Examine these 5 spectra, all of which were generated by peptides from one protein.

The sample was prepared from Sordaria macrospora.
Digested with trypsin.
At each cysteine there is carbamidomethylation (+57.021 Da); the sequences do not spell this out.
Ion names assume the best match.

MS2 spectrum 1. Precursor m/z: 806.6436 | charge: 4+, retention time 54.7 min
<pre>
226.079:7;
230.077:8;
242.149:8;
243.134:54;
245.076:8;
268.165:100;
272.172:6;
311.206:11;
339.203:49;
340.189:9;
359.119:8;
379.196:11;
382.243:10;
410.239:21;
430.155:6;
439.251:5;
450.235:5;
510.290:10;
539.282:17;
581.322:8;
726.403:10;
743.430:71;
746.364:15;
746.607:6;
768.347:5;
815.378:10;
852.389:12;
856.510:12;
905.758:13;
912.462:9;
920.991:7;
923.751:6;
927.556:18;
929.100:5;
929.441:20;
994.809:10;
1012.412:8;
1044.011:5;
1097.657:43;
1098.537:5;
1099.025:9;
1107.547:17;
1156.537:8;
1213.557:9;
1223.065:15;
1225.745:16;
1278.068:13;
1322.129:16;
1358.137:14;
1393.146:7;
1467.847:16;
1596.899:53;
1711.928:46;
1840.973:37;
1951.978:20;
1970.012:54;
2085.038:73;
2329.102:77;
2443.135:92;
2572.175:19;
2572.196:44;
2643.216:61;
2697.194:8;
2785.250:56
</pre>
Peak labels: internal ND at 230.077; internal VAA at 242.149; b2 at 243.134; internal DE at 245.076; internal PVA at 268.165; y2 at 272.172; internal PVAA at 339.203; b3 at 340.189; internal END at 359.119; internal PVAAA at 410.239; internal AEND at 430.155; b4 at 439.251; b5 at 510.290; internal PVAAAE at 539.282; b6 at 581.322; y6-17 at 726.403; y6 at 743.430; y7 at 856.510; y16-17^2 at 912.462; y16^2 at 920.991; y8 at 927.556; y25^3 at 929.100; y10 at 1097.657; y19-18^2 at 1098.537; y19-17^2 at 1099.025; y19^2 at 1107.547; y20-17^2 at 1156.537; y21-17^2 at 1213.557; y11 at 1225.745; y22-17^2 at 1278.068; y23^2 at 1322.129; y25^2 at 1393.146; y13 at 1467.847; y14 at 1596.899; y15 at 1711.928; y16 at 1840.973; y17-18 at 1951.978; y17 at 1970.012; y18 at 2085.038; y20 at 2329.102; y21 at 2443.135; y22 at 2572.196; y23 at 2643.216; y24-17 at 2697.194; y25 at 2785.250
Proposed sequence: LEPVAAAENDEDEEDENQKGIALPFARPR
Probability correct: 0.99
Other contenders: none

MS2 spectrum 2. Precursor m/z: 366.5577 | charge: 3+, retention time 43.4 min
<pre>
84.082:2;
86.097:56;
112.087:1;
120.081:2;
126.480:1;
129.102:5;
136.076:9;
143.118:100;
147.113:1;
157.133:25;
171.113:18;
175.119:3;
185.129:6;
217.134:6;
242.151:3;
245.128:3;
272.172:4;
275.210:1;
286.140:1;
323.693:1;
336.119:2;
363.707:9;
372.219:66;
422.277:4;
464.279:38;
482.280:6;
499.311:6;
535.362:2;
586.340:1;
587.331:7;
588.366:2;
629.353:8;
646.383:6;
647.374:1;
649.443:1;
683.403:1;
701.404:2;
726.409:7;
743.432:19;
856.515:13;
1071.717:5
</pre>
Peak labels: immonium L/I at 86.097; immonium R-17 at 112.087; immonium F at 120.081; a2 at 143.118; internal IA-28 at 157.133; b2 at 171.113; y1 at 175.119; internal IA at 185.129; internal PF-28 at 217.134; b3 at 242.151; internal PF at 245.128; y2 at 272.172; y5^2 at 323.693; y6-17^2 at 363.707; y6^2 at 372.219; y8^2 at 464.279; y4-17 at 482.280; y4 at 499.311; y5-17 at 629.353; y5 at 646.383; y6-17 at 726.409; y6 at 743.432; y7 at 856.515
Proposed sequence: GIALPFARPR
Probability correct: 0.99
Other contenders: none

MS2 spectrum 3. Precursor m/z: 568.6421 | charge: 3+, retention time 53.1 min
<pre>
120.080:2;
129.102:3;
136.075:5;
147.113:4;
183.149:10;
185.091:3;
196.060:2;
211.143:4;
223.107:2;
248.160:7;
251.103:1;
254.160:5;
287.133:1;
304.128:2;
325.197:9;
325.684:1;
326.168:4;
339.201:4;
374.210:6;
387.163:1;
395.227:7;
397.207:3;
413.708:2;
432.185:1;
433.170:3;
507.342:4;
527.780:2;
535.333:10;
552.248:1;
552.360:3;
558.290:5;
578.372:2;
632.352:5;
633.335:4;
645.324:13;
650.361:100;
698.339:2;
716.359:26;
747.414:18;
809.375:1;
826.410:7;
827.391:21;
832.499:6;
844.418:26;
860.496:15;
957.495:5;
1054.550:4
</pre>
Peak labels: immonium F at 120.080; y1-18 at 129.102; immonium Y at 136.075; y1 at 147.113; internal PL-28 at 183.149; internal PL at 211.143; internal SY-28 at 223.107; y2 at 248.160; internal SY at 251.103; b2 at 254.160; internal QAS at 287.133; b3 at 325.197; b6^2 at 325.684; internal PLD at 326.168; internal PLQ at 339.201; b7^2 at 374.210; y3 at 395.227; internal APLD at 397.207; y7-18^2 at 413.708; a5 at 507.342; y9^2 at 527.780; b5 at 535.333; y4 at 558.290; b6-18 at 632.352; b6-17 at 633.335; y5 at 645.324; b6 at 650.361; y6 at 716.359; b7 at 747.414; y7-18 at 826.410; y7-17 at 827.391; a8 at 832.499; y7 at 844.418; b8 at 860.496; y8 at 957.495; y9 at 1054.550
Proposed sequence: RPAPLDPLQASYFTK
Probability correct: 0.99
Other contenders: none

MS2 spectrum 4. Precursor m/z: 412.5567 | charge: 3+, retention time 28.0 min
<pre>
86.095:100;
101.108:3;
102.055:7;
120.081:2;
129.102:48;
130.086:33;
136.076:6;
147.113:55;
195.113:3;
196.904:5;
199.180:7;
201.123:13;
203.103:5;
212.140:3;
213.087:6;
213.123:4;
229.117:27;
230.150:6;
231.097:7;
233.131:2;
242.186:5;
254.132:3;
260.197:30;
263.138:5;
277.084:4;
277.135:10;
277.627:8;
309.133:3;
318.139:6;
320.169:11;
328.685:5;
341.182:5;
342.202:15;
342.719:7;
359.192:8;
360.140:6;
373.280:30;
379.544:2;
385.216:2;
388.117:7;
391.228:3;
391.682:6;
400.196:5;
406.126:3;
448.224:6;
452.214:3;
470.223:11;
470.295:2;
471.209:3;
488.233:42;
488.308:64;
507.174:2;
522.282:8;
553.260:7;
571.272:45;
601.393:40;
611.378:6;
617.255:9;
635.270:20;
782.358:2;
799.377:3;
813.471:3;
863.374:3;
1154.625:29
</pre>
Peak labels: immonium L/I at 86.095; a1 at 101.108; immonium E at 102.055; y1-18 at 129.102; y1-17 at 130.086; y1 at 147.113; internal ID-28 at 201.123; internal TE-28 at 203.103; b2-18 at 212.140; internal TE-18 at 213.087; b2-17 at 213.123; internal ID at 229.117; b2 at 230.150; internal TE at 231.097; y2-18 at 242.186; y2 at 260.197; internal EM(+15.99) at 277.084; b5-18^2 at 309.133; b5^2 at 318.139; b3-18 at 341.182; internal IDL at 342.202; b3 at 359.192; internal TEE at 360.140; y3 at 373.280; internal EEM(+15.99)-18 at 388.117; internal EEM(+15.99) at 406.126; b4-18 at 470.223; y4-18 at 470.295; b4-17 at 471.209; b4 at 488.233; y4 at 488.308; internal TEEM(+15.99) at 507.174; b5-64 at 571.272; y5 at 601.393; b5-18 at 617.255; b5 at 635.270; b7-64 at 799.377; y7-64 at 813.471; b7 at 863.374
Proposed sequence: KTEEM(+15.99)IDLLK
Probability correct: 0.99
Other contenders: none

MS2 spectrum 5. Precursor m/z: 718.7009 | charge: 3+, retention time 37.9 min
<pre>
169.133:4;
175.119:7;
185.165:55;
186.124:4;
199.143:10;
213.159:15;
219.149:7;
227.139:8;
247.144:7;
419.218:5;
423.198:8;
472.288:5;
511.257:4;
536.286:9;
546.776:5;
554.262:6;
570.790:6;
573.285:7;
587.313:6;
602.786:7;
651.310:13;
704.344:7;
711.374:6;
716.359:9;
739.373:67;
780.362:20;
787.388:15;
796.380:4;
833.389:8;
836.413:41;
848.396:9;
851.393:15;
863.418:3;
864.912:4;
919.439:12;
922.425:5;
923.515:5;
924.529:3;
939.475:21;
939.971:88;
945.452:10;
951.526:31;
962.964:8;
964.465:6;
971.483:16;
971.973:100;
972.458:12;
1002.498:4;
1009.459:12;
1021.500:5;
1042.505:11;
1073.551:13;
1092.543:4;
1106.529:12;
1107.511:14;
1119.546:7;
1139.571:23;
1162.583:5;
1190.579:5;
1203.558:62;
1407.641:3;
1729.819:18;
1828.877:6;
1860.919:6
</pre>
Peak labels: y1 at 175.119; a2 at 185.165; b2 at 213.159; y3 at 423.198; y4-64 at 472.288; y4 at 536.286; y5-64 at 587.313; y5 at 651.310; y6-64 at 716.359; internal PVREQE at 739.373; y6 at 780.362; y7-18 at 833.389; y7 at 851.393; y15-17^2 at 864.912; y8 at 922.425; y17-64^2 at 939.475; b8 at 951.526; y17-17^2 at 962.964; y17^2 at 971.483; y9 at 1009.459; y10 at 1106.529; y11-64 at 1139.571; y11 at 1203.558
Proposed sequence: LVPVREQEPPSAAEDITM(+15.99)R
Probability correct: 0.99
Other contenders: none
Likely co-fragmented peptide: VFASLASTSPEAEK, charge 2, m/z 718.87; its peaks: b2 at 247.144; y5 at 573.285; y8 at 848.396; y9 at 919.439; y11 at 1119.546

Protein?
Uncharacterized protein (SMACR_06020, A0A8S8ZFK3).

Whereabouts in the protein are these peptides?
LEPVAAAENDEDEEDENQKGIALPFARPR (67-95), GIALPFARPR (86-95), RPAPLDPLQASYFTK (152-166), KTEEMIDLLK (175-184), LVPVREQEPPSAAEDITMR (425-443).

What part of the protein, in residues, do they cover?
The coverage comes to 73 of 1108 residues, or 7%.